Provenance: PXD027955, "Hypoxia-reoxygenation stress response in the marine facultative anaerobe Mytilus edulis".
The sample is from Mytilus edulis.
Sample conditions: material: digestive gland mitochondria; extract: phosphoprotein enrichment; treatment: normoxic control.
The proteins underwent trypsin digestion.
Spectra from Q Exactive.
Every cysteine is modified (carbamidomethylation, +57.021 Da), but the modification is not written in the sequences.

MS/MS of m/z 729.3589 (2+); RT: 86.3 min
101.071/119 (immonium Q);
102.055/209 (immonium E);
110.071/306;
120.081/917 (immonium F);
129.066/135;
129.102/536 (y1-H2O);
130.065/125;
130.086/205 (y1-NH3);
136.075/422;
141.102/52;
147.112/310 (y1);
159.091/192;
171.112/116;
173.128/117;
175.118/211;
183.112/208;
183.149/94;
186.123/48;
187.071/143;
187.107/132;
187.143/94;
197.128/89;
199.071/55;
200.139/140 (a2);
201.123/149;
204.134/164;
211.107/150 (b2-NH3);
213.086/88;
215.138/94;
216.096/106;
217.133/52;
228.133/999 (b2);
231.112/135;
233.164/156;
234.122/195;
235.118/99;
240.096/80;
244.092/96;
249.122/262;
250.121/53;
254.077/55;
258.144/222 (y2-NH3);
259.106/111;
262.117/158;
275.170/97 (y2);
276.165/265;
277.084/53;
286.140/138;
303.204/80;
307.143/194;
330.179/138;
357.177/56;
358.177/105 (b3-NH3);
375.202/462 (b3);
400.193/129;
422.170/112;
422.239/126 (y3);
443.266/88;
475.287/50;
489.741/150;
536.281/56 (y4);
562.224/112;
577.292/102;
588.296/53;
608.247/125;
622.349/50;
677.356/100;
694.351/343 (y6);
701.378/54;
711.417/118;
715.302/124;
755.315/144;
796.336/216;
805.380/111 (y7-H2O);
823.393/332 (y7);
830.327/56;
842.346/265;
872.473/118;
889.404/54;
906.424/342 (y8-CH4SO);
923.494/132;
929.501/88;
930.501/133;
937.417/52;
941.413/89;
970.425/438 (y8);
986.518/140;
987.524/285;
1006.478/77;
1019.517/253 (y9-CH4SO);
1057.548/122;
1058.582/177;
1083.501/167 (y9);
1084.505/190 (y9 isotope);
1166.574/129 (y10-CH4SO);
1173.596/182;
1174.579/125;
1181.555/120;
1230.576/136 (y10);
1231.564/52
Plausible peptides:
1) INFLM[Oxidation]EGTNFQK | near certain, 99%
Molecular formula: C65H100N16O20S
Monoisotopic mass: 1456.7021 Da
Error: +0.8 ppm
Intensity explained: 43%
Bond coverage: 9 of 11
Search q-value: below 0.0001
Neutral mass: 1456.703 Da